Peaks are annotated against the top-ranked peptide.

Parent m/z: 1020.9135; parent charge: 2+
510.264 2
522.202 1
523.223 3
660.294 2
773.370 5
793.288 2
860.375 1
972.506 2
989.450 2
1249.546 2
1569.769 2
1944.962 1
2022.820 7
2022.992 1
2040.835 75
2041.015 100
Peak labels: 523.223 (y4) | 660.294 (y5) | 773.370 (y6) | 989.450 (y8) | 860.375 (y14++) | 793.288 (b6) | 2040.835 (prec)
Candidate: C(+119.00)VDINEC(+57.02)VTDLHTC(+57.02)SR (uncertain, 40%)

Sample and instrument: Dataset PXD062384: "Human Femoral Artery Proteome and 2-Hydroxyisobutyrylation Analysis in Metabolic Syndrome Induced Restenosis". Material from Homo sapiens was analysed. Proteins were proteolysed with trypsin. Spectra from timsTOF Pro. Processing: isotope clusters collapsed and converted to charge 1; other peaks left as measured.